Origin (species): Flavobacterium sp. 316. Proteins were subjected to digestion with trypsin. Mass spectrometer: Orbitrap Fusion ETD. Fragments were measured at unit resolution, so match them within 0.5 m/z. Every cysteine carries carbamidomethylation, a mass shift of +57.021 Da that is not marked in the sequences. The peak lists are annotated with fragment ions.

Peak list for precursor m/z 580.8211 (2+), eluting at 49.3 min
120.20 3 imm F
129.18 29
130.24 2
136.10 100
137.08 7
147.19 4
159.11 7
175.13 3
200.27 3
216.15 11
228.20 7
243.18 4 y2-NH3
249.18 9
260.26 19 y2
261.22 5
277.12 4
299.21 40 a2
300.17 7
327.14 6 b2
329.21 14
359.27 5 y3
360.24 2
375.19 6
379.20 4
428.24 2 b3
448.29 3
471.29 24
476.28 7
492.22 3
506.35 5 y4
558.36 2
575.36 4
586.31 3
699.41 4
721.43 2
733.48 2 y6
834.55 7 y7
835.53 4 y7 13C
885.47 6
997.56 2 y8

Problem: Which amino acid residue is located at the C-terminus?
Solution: Residue: leucine or isoleucine (L/I).

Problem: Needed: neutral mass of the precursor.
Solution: 1159.628 Da, found by subtracting 1.00728 from the m/z and multiplying the difference by 2.

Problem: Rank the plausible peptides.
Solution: YYTNIFVKL 99%

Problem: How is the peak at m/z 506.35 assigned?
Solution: m/z 506.35 represents y4, namely the last 4 residues (FVKL), charge 1+.